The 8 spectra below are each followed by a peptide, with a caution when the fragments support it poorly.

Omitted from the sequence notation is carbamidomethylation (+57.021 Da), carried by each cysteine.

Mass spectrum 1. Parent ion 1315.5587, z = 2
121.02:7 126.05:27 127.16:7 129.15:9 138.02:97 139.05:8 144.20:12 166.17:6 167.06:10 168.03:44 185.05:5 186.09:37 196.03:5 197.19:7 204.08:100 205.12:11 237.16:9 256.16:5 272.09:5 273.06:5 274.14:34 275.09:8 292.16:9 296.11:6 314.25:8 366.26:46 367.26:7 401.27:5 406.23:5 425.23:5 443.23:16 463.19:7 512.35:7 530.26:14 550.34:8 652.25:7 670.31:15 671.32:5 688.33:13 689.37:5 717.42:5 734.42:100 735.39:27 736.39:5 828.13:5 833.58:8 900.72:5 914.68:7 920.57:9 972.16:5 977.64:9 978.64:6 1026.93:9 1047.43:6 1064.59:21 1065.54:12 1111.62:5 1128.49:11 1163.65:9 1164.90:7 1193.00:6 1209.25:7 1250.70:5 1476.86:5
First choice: SPSEESAPTTS[Phospho]PESVSGSVPSSGSSGR (prob. 75%); alternatively SPSEESAPTT[Phospho]SPESVSGSVPSSGSSGR (prob. 10%); alternatively SPSEESAPT[Phospho]TSPESVSGSVPSSGSSGR (prob. 5%)
These differ only in where the modification sits.
Organism: Homo sapiens | Measured neutral mass: 2629.103 Da
Matched peaks, assuming the first:
121.02 7 none
126.05 27 none
127.16 7 none
129.15 9 none
138.02 97 none
139.05 8 none
144.20 12 none
166.17 6 none
167.06 10 b2-H2O
168.03 44 none
185.05 5 b2
186.09 37 none
196.03 5 none
197.19 7 none
204.08 100 none
205.12 11 none
237.16 9 none
256.16 5 none
272.09 5 b3
273.06 5 none
274.14 34 none
275.09 8 none
292.16 9 none
296.11 6 none
314.25 8 none
366.26 46 none
367.26 7 none
401.27 5 b4
406.23 5 y4
425.23 5 none
443.23 16 none
463.19 7 y5
512.35 7 b5-H2O
530.26 14 b5
550.34 8 y6
652.25 7 none
670.31 15 b7-H2O
671.32 5 none
688.33 13 b7
689.37 5 b7 13C
717.42 5 y8-NH3
734.42 100 y8
735.39 27 y8 13C
736.39 5 none
828.13 5 none
833.58 8 y9
900.72 5 none
914.68 7 none
920.57 9 y10
972.16 5 y20++
977.64 9 y11
978.64 6 y11 13C
1026.93 9 none
1047.43 6 none
1064.59 21 y12
1065.54 12 y12 13C
1111.62 5 none
1128.49 11 none
1163.65 9 y13
1164.90 7 none
1193.00 6 none
1209.25 7 none
1250.70 5 y14
1476.86 5 y16

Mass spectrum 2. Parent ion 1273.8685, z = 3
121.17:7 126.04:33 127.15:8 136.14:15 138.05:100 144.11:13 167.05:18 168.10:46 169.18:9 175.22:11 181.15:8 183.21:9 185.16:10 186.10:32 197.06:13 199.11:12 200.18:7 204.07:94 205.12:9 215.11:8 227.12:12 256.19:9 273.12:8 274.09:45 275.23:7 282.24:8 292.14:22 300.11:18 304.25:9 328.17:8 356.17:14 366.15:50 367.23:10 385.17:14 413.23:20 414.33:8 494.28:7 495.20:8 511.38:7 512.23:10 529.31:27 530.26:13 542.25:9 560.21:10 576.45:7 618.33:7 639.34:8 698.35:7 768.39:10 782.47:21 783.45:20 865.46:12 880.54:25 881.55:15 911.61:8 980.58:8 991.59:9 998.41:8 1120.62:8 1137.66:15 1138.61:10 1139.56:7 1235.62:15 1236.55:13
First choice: no reliable match
Measured neutral mass: 3818.584 Da

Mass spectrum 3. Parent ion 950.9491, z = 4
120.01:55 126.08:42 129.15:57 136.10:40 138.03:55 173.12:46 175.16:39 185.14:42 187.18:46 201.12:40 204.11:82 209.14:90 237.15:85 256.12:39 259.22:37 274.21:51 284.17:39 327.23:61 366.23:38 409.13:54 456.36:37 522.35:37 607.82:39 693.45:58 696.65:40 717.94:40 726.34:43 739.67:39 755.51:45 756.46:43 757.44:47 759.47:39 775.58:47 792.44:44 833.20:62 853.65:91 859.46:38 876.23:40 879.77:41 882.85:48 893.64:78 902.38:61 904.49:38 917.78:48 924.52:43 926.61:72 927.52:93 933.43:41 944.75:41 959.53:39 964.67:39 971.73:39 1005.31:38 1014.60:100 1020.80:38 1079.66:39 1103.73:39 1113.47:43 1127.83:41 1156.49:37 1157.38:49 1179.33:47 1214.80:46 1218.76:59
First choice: HVGDLGNVTADKDGVADVS[Phospho]IEDSVISLSGDHCIIGR (prob. 75%); alternatively HVGDLGNVTADKDGVADVSIEDS[Phospho]VISLSGDHCIIGR (prob. 20%)
These differ only in where the modification sits.
Organism: Homo sapiens | Measured neutral mass: 3799.767 Da
Matched peaks, assuming the first:
120.01 55 none
126.08 42 none
129.15 57 none
136.10 40 none
138.03 55 none
173.12 46 none
175.16 39 y1
185.14 42 none
187.18 46 none
201.12 40 none
204.11 82 none
209.14 90 a2
237.15 85 b2
256.12 39 none
259.22 37 none
274.21 51 none
284.17 39 none
327.23 61 none
366.23 38 none
409.13 54 b4
456.36 37 none
522.35 37 b5
607.82 39 none
693.45 58 b7
696.65 40 none
717.94 40 none
726.34 43 none
739.67 39 none
755.51 45 y6
756.46 43 none
757.44 47 none
759.47 39 none
775.58 47 none
792.44 44 b8
833.20 62 none
853.65 91 none
859.46 38 none
876.23 40 none
879.77 41 none
882.85 48 b18++
893.64 78 b9
902.38 61 none
904.49 38 none
917.78 48 none
924.52 43 none
926.61 72 prec-H3PO4++++
927.52 93 y8
933.43 41 none
944.75 41 none
959.53 39 none
964.67 39 b10
971.73 39 none
1005.31 38 none
1014.60 100 y9
1020.80 38 none
1079.66 39 b11
1103.73 39 none
1113.47 43 none
1127.83 41 y10
1156.49 37 none
1157.38 49 none
1179.33 47 none
1214.80 46 y11
1218.76 59 none

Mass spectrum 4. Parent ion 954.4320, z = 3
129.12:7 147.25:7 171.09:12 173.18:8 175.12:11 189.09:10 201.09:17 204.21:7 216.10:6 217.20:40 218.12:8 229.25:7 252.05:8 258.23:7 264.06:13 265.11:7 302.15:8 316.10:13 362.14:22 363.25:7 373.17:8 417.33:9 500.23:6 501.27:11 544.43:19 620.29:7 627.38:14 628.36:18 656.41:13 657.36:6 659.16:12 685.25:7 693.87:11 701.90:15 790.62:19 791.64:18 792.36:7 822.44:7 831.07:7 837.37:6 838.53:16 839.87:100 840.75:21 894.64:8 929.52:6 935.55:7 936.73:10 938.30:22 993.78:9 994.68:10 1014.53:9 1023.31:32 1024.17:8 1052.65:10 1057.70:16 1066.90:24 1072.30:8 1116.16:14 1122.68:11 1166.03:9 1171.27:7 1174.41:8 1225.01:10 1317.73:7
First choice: no peptide assigned
Measured neutral mass: 2860.274 Da

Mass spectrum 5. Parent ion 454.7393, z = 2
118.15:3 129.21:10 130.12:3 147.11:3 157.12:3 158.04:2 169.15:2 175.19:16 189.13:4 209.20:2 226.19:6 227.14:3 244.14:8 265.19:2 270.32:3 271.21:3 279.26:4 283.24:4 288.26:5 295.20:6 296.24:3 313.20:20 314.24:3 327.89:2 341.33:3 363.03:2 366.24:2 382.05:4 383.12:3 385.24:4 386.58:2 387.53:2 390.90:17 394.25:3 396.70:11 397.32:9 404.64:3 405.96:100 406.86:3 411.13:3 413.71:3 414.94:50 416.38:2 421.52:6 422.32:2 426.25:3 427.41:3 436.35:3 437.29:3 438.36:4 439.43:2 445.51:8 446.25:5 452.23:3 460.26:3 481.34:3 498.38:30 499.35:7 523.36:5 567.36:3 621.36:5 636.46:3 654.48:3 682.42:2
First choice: RSS[Phospho]PLLR (prob. 95%)
Modifications: phosphorylation on S3 | Intensity explained: 52% | Bond coverage: 4 of 6 | Measured neutral mass: 907.464 Da | Residues whose order the peaks leave open: R1-S2, P4-L5
Matched peaks:
118.15 3 none
129.21 10 a1
130.12 3 none
147.11 3 none
157.12 3 y1-H2O
158.04 2 none
169.15 2 none
175.19 16 y1
189.13 4 none
209.20 2 none
226.19 6 b2-H2O
227.14 3 none
244.14 8 b2
265.19 2 none
270.32 3 none
271.21 3 y2-NH3
279.26 4 none
283.24 4 none
288.26 5 y2
295.20 6 none
296.24 3 none
313.20 20 b3-H3PO4
314.24 3 none
327.89 2 none
341.33 3 none
363.03 2 none
366.24 2 none
382.05 4 none
383.12 3 none
385.24 4 none
386.58 2 none
387.53 2 none
390.90 17 none
394.25 3 b3-NH3
396.70 11 none
397.32 9 none
404.64 3 none
405.96 100 prec-H3PO4++
406.86 3 none
411.13 3 b3
413.71 3 none
414.94 50 none
416.38 2 none
421.52 6 none
422.32 2 none
426.25 3 none
427.41 3 none
436.35 3 none
437.29 3 none
438.36 4 none
439.43 2 none
445.51 8 none
446.25 5 none
452.23 3 none
460.26 3 none
481.34 3 y4-NH3
498.38 30 y4
499.35 7 y4 13C
523.36 5 b5-H3PO4
567.36 3 y5-H3PO4
621.36 5 b5
636.46 3 b6-H3PO4
654.48 3 y6-H3PO4
682.42 2 none

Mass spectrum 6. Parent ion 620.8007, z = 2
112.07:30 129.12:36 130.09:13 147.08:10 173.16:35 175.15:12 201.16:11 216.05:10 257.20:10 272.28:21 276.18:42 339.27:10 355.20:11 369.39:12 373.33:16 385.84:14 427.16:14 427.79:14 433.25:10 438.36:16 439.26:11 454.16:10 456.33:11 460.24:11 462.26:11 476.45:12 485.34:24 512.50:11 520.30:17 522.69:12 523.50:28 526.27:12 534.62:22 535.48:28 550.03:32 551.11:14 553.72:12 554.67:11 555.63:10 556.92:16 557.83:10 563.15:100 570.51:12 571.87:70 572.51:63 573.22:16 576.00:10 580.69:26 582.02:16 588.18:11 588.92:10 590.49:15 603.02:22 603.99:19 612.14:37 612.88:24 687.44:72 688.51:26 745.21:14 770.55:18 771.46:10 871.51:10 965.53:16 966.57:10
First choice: TAVTT[Phospho]PKGETR (prob. 98%)
Modifications: phosphorylation on T5 | Intensity explained: 35% | Bond coverage: 9 of 10 | Organism: Homo sapiens | Measured neutral mass: 1239.587 Da | Residues whose order the peaks leave open: G8-E9
Matched peaks:
112.07 30 none
129.12 36 none
130.09 13 none
147.08 10 none
173.16 35 b2
175.15 12 y1
201.16 11 none
216.05 10 none
257.20 10 none
272.28 21 b3
276.18 42 y2
339.27 10 none
355.20 11 b4-H2O
369.39 12 none
373.33 16 b4
385.84 14 none
427.16 14 none
427.79 14 none
433.25 10 none
438.36 16 none
439.26 11 none
454.16 10 none
456.33 11 b5-H3PO4
460.24 11 none
462.26 11 y4
476.45 12 none
485.34 24 none
512.50 11 none
520.30 17 none
522.69 12 none
523.50 28 none
526.27 12 none
534.62 22 none
535.48 28 none
550.03 32 none
551.11 14 none
553.72 12 none
554.67 11 none
555.63 10 none
556.92 16 none
557.83 10 none
563.15 100 none
570.51 12 y10++
571.87 70 prec-H3PO4++
572.51 63 none
573.22 16 none
576.00 10 none
580.69 26 none
582.02 16 none
588.18 11 none
588.92 10 none
590.49 15 y5
603.02 22 none
603.99 19 none
612.14 37 prec-H2O++
612.88 24 none
687.44 72 y6
688.51 26 y6 13C
745.21 14 none
770.55 18 y7-H3PO4
771.46 10 y7-H3PO4 13C
871.51 10 y8-H3PO4
965.53 16 b9
966.57 10 b9 13C

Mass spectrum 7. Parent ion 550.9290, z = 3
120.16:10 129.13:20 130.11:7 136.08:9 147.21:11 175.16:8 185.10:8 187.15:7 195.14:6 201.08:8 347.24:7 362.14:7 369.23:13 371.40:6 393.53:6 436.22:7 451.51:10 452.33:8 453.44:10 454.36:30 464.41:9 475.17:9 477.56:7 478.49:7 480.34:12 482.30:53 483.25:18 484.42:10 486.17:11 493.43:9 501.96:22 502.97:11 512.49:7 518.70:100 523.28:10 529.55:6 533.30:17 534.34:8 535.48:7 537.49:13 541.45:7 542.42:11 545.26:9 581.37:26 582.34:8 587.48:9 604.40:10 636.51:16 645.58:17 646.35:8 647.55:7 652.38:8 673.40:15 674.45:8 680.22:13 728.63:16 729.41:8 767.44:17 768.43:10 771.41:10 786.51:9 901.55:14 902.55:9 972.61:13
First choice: HSSGIVADLS[Phospho]EQSLK (prob. 98%)
Modifications: phosphorylation on S10 | Intensity explained: 50% | Bond coverage: 9 of 14 | Organism: Homo sapiens | Measured neutral mass: 1649.765 Da | Residues whose order the peaks leave open: H1-G4, E11-Q12, S13-L14
Matched peaks:
120.16 10 none
129.13 20 y1-H2O
130.11 7 none
136.08 9 none
147.21 11 y1
175.16 8 none
185.10 8 b4++
187.15 7 none
195.14 6 none
201.08 8 none
347.24 7 y3
362.14 7 none
369.23 13 b4
371.40 6 none
393.53 6 none
436.22 7 none
451.51 10 y8-H3PO4++
452.33 8 none
453.44 10 none
454.36 30 none
464.41 9 none
475.17 9 none
477.56 7 none
478.49 7 none
480.34 12 none
482.30 53 b5
483.25 18 b5 13C
484.42 10 none
486.17 11 none
493.43 9 none
501.96 22 none
502.97 11 none
512.49 7 none
518.70 100 prec-H3PO4+++
523.28 10 none
529.55 6 none
533.30 17 none
534.34 8 none
535.48 7 none
537.49 13 none
541.45 7 none
542.42 11 none
545.26 9 prec-H2O+++
581.37 26 b6
582.34 8 b6 13C
587.48 9 none
604.40 10 y5
636.51 16 none
645.58 17 none
646.35 8 none
647.55 7 none
652.38 8 b7
673.40 15 y6-H3PO4
674.45 8 y6-H3PO4 13C
680.22 13 none
728.63 16 none
729.41 8 none
767.44 17 b8
768.43 10 b8 13C
771.41 10 y6
786.51 9 y7-H3PO4
901.55 14 y8-H3PO4
902.55 9 y8-H3PO4 13C
972.61 13 y9-H3PO4

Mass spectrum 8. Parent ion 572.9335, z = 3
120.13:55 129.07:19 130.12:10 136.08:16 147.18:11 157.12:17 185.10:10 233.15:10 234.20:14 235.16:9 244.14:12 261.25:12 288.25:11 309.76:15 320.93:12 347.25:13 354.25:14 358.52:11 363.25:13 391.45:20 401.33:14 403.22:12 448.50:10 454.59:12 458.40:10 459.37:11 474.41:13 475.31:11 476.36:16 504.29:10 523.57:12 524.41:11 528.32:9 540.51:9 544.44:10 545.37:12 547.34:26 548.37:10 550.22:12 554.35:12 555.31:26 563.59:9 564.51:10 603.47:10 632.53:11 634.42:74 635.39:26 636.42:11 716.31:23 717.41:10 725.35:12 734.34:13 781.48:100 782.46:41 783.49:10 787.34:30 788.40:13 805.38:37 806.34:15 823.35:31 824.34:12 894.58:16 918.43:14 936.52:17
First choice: EDRS[Phospho]PSAIFSAELSK (prob. 98%)
Modifications: phosphorylation on S4 | Intensity explained: 56% | Bond coverage: 9 of 14 | Organism: Homo sapiens | Measured neutral mass: 1715.779 Da | Residues whose order the peaks leave open: E1-R3, S4-A7
Matched peaks:
120.13 55 imm. F
129.07 19 none
130.12 10 none
136.08 16 none
147.18 11 y1
157.12 17 none
185.10 10 none
233.15 10 none
234.20 14 y2
235.16 9 none
244.14 12 none
261.25 12 none
288.25 11 none
309.76 15 none
320.93 12 none
347.25 13 y3
354.25 14 none
358.52 11 none
363.25 13 b7-H3PO4++
391.45 20 y7++
401.33 14 b3
403.22 12 none
448.50 10 none
454.59 12 none
458.40 10 none
459.37 11 none
474.41 13 none
475.31 11 none
476.36 16 y4
504.29 10 none
523.57 12 none
524.41 11 none
528.32 9 none
540.51 9 prec-H3PO4+++
544.44 10 none
545.37 12 none
547.34 26 y5
548.37 10 y5 13C
550.22 12 b4-H2O
554.35 12 none
555.31 26 none
563.59 9 none
564.51 10 none
603.47 10 none
632.53 11 none
634.42 74 y6
635.39 26 y6 13C
636.42 11 none
716.31 23 none
717.41 10 none
725.35 12 b7-H3PO4
734.34 13 b6-H2O
781.48 100 y7
782.46 41 y7 13C
783.49 10 none
787.34 30 none
788.40 13 none
805.38 37 b7-H2O
806.34 15 b7-H2O 13C
823.35 31 b7
824.34 12 b7 13C
894.58 16 y8
918.43 14 b8-H2O
936.52 17 b8

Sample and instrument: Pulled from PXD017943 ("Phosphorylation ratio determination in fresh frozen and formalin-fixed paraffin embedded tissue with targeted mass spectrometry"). Organism of origin: Homo sapiens. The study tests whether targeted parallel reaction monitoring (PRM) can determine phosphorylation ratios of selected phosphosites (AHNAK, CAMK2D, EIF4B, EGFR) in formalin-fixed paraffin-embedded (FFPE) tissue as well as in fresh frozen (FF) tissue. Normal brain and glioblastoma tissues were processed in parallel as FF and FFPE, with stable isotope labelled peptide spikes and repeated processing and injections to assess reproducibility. For these measurements the instrument was Orbitrap Fusion Lumos. Expect fragment mass errors of up to 0.5 m/z.